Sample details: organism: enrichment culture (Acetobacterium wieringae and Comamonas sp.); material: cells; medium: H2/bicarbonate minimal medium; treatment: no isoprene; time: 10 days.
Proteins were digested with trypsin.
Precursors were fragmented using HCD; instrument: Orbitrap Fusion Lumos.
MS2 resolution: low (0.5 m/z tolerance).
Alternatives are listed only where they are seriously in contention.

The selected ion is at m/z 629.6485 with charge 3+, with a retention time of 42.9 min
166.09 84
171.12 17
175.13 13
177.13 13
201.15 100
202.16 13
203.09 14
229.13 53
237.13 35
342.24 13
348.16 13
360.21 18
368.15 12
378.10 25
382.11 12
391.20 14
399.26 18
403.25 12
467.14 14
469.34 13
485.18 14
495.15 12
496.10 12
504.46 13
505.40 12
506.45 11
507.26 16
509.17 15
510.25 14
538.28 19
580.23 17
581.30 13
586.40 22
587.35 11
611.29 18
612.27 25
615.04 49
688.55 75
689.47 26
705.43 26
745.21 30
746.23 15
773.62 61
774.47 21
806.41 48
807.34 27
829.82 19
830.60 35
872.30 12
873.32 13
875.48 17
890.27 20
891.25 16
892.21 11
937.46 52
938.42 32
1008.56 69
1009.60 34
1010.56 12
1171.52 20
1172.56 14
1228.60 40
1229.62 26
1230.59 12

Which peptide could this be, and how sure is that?
DLLGLFGYAMTSEEGKR
Confidence: 0.99

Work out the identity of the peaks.
175.13 y1, 201.15 a2, 229.13 b2, 342.24 b3, 360.21 y3, 399.26 b4, 469.34 y8(2+), 586.40 y10(2+), 615.04 y11(2+), 688.55 y12(2+), 705.43 y6, 745.21 y13(2+), 773.62 y14(2+), 806.41 y7, 807.34 y7 isotope, 829.82 y15(2+), 937.46 y8, 938.42 y8 isotope, 1008.56 y9, 1009.60 y9 isotope, 1171.52 y10, 1172.56 y10 isotope, 1228.60 y11, 1229.62 y11 isotope

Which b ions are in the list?
b2, b3 and b4.

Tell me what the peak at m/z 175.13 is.
m/z: 175.13 | Ion: y1 | Description: the last residue (R), charge 1+

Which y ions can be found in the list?
y1, y3, y6, y7, y8, y9, y10, y11, y12, y13, y14 and y15.